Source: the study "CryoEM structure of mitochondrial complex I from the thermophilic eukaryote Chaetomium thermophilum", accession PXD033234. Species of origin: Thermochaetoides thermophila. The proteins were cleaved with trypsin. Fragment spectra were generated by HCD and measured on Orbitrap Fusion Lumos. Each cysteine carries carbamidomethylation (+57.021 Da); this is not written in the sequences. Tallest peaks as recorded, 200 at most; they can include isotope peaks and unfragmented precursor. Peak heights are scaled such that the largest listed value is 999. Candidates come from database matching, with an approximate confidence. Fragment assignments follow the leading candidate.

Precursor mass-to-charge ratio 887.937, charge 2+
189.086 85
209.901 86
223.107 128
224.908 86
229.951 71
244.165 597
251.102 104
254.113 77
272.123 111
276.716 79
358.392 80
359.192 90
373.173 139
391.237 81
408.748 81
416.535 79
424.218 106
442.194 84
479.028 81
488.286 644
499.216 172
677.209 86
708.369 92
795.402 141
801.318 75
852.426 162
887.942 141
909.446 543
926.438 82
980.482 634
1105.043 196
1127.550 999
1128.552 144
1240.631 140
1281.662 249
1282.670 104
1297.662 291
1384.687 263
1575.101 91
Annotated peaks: y2 = 244.165, y3 = 391.237, y4 = 488.286, y6 = 708.369, y8 = 852.426, y9 = 909.446, y11 = 1127.550, y12 = 1240.631, y13 = 1297.662, y14 = 1384.687, b2 = 189.086, b3-H2O = 272.123, b4-H2O = 373.173, int(TSGI) = 359.192, y11 isotope = 1128.552
Plausible peptides:
1) TSTTSGIFAGGSGYPFPK - 99%
Molecular formula: C81H119N19O26
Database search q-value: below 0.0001
Protein: Uncharacterized protein (CTHT_0019780, G0S360)
Residues: 677-694
Species: Chaetomium thermophilum
Precursor neutral mass: 1773.859 Da